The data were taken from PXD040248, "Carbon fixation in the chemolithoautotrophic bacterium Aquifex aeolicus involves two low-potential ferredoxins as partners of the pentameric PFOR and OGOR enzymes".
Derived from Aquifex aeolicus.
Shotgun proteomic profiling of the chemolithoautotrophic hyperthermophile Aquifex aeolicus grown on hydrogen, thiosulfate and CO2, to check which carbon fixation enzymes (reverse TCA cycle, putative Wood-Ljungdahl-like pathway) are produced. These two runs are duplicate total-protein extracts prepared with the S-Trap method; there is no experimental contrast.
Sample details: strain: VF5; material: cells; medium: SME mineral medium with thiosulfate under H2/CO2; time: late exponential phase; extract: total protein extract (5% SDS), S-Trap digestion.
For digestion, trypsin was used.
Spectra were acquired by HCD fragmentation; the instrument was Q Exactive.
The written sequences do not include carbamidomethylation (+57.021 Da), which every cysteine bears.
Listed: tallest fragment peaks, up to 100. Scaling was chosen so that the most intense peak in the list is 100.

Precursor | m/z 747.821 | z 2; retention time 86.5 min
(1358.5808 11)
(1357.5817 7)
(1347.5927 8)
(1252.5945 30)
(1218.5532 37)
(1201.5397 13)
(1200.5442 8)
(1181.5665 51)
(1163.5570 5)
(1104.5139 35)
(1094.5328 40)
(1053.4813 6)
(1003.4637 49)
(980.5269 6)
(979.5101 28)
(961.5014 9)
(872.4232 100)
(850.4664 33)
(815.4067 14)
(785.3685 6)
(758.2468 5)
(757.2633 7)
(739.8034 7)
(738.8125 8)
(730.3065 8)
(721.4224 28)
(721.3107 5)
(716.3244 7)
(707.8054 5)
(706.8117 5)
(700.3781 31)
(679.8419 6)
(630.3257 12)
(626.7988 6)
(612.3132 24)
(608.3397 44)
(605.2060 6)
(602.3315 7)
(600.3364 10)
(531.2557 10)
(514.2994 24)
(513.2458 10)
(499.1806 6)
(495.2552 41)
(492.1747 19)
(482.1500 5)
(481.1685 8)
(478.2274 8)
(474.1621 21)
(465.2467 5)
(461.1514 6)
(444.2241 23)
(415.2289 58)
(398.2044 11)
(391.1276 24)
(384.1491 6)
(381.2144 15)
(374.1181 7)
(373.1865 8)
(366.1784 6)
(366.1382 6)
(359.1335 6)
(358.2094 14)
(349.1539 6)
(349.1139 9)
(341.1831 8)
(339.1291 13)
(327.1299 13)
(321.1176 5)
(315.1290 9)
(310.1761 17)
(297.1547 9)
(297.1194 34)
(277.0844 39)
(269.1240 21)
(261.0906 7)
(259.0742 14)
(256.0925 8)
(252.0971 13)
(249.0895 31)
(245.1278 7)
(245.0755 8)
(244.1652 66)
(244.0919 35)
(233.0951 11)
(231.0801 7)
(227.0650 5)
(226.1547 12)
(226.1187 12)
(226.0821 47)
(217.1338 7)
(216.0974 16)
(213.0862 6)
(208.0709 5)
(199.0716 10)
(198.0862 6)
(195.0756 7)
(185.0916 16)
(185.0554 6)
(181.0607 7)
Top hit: M(ox)ENTMGDWVGNPK, 99%
Chemical formula: C62H95N17O22S2
Share of listed intensity explained: 42%
Organism: Aquifex aeolicus
Observed mass: 1493.627 Da
Order not shown by the fragments: P12-K13
Assignments: 244.1652 -> y_2+ +PK | 358.2094 -> y_3+ +N | 415.2289 -> y_4+ +G | 514.2994 -> y_5+ +V | 700.3781 -> y_6+ +W | 815.4067 -> y_7+ +D | 872.4232 -> y_8+ +G | 1003.4637 -> y_9+ +M | 1104.5139 -> y_10+ +T | 1218.5532 -> y_11+ +N | 1347.5927 -> y_12+ +E | 277.0844 -> b_2+ +M(ox)E | 391.1276 -> b_3+ +N | 492.1747 -> b_4+ +T | 226.1547 -> y_2-H2O+ | 341.1831 -> y_3-NH3+ | 398.2044 -> y_4-NH3+ | 1200.5442 -> y_11-H2O+ | 213.0862 -> b_2-CH4SO+ | 259.0742 -> b_2-H2O+ | 327.1299 -> b_3-CH4SO+ | 474.1621 -> b_4-H2O+ | 605.2060 -> b_5-H2O+ | 249.0895 -> a_2+ | 738.8125 -> precursor-H2O++ | 269.1240 -> internal GNP | 359.1335 -> internal GDW
Probably mixed in: ENASDEEIINAYK (2+), giving 244.0919 -> b_2+ | 310.1761 -> y_2+ | 315.1290 -> b_3+ | 381.2144 -> y_3+ | 495.2552 -> y_4+ | 608.3397 -> y_5+ | 721.4224 -> y_6+ | 850.4664 -> y_7+ | 979.5101 -> y_8+ | 1094.5328 -> y_9+ | 1181.5665 -> y_10+